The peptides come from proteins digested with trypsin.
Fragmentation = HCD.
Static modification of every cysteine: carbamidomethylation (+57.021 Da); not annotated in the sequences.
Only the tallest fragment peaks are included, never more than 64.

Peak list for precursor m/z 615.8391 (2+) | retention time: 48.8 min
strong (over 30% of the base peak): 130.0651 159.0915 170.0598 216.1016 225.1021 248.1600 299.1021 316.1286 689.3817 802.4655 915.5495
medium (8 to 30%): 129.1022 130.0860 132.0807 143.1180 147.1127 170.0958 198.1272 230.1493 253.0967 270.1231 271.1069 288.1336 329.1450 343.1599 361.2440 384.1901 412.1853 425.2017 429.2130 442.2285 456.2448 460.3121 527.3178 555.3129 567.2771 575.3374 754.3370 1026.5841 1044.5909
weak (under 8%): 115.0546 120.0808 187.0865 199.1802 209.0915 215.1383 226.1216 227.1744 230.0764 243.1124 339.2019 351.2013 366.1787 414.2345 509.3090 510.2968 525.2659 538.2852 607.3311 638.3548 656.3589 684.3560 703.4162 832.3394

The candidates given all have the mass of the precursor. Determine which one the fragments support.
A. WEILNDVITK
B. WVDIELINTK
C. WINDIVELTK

Candidate A.

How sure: near certain
Matched peaks:
316.13,b2
915.55,y8
159.09,imm. W
802.47,y7
689.38,y6
248.16,y2
361.24,y3
288.13,a2
1044.59,y9
460.31,y4
329.15,int NDV
442.23,int LNDV
129.10,y1-H2O
1026.58,y9-H2O
429.21,b3
147.11,y1
343.16,int LND
575.34,y5
754.34,b6-NH3
456.24,int ILND
230.15,y2-H2O
130.09,y1-NH3
199.18,int IL-CO
215.14,int IT
227.17,int IL
607.33,p-NH3++
230.08,int ND